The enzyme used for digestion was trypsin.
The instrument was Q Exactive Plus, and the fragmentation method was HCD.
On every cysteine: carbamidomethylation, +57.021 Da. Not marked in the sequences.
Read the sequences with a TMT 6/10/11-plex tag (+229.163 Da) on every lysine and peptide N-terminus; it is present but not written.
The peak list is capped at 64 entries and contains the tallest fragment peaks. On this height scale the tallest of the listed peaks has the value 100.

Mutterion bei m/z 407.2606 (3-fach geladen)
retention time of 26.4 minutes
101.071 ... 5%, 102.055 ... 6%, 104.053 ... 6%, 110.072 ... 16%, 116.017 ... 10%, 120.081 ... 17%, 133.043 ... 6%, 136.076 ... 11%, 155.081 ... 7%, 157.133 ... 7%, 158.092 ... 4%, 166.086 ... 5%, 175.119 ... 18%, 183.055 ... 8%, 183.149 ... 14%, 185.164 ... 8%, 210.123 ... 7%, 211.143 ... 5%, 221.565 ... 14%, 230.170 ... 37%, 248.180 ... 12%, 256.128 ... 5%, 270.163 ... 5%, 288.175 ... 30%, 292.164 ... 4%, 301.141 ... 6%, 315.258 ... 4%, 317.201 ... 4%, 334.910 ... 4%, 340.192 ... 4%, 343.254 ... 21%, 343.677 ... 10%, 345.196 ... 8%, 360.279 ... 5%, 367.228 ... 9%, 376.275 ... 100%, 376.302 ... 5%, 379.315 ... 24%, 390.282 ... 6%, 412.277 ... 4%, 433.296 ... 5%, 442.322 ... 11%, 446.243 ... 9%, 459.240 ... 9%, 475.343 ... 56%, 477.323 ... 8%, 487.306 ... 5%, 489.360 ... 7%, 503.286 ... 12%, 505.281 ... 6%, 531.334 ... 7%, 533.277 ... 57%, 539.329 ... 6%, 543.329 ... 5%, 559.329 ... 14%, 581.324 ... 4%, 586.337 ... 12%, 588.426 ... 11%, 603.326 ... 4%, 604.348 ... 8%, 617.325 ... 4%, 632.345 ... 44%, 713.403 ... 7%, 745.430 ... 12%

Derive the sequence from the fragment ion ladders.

A neutral mass of 1218.760 Da follows from the precursor at m/z 407.2606 with charge 3+.

y ladder (C-terminus first), start = water + proton (19.018):
y1 376.275: +357.257 = K(+229.16)
y2 475.343: +99.068 = V
y3 588.426: +113.083 = L/I
MH+ exceeds the last y ion by 631.34, corresponding to residues left unassigned

b ladder (N-terminus first), start = proton (1.007):
b1 317.201: +316.194 = S with the terminal +229.16
b3 533.277: +216.076 = a gap, perhaps D + T, or E + S
b4 632.345: +99.068 = V
b5 745.430: +113.085 = L/I
Interval from the last b ion to the full peptide (MH+ less H2O): 456.33 = a gap, perhaps K(+229.16) + V

These singly charged ions give only part of the sequence: S<gap 216.076>VLVK. I and L are not distinguished.

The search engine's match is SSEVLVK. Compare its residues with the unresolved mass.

Gap 216.076 -> SE (216.075)
The whole peptide comes to 1218.759 Da, against 1218.760 measured.

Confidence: 95%
What each peak is:
mz,ion
376.28,y1+
533.28,b3+
475.34,y2+
632.35,b4+
230.17,whole tag
745.43,b5+
588.43,y3+
604.35,a4+
102.06,Imm-E
505.28,a3+
317.20,b1+